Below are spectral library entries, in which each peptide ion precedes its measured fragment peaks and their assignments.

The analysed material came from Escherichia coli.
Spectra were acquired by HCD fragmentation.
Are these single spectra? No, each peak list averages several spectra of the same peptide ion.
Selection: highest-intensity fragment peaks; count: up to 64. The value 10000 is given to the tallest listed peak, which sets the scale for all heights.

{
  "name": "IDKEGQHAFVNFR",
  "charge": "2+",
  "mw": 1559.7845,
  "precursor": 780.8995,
  "peaks": [[110.072, 1492, "imm H"], [119.505, 307], [120.081, 955, "imm F"], [129.102, 9847], [130.086, 737], [136.076, 642], [141.102, 283], [147.113, 1703], [158.092, 637, "y1-NH3"], [159.092, 1353], [175.119, 4619, "y1"], [183.113, 392], [186.088, 363, "int(GQ)"], [195.113, 505], [201.124, 694, "a2"], [226.119, 2022], [229.118, 750, "b2"], [240.134, 873, "int(KE-H2O)"], [244.129, 2440, "int(DK)"], [258.145, 697, "int(KE)"], [262.141, 1428], [322.187, 1290, "y2"], [339.203, 534, "b3-H2O"], [355.162, 661, "int(DKE-H2O)"], [357.214, 981, "b3"], [373.173, 746, "int(DKE)"], [401.167, 464], [419.204, 518, "y3-NH3"], [426.198, 368], [436.230, 3004, "y3"], [445.736, 1121, "y7^2+"], [448.204, 5394], [468.246, 1698, "b4-H2O"], [486.257, 3228, "b4"], [535.298, 2481, "y4"], [538.276, 1327, "y9^2+"], [543.280, 673, "b5"], [560.304, 745], [580.286, 635], [593.794, 1431, "y10-H2O^2+"], [602.796, 1617, "y10^2+"], [651.320, 536], [657.842, 533, "y11-H2O^2+"], [658.334, 1328, "y11-NH3^2+"], [666.844, 8943, "y11^2+"], [671.339, 1106, "b6"], [682.368, 5167, "y5"], [715.353, 577, "y12-H2O^2+"], [715.850, 944, "y12-NH3^2+"], [724.358, 3601, "y12^2+"], [753.404, 7957, "y6"], [763.374, 1150], [771.893, 2373, "p-H2O^2+"], [772.391, 3436, "p-NH3^2+"], [808.394, 1778, "b7"], [873.447, 664], [879.433, 1355, "b8"], [890.463, 10000, "y7"], [1018.524, 2056, "y8"], [1026.500, 966, "b9"], [1058.522, 693, "y9-NH3"], [1075.543, 8275, "y9"], [1125.568, 747, "b10"], [1204.586, 3959, "y10"]]
}
Posterior probability: 99%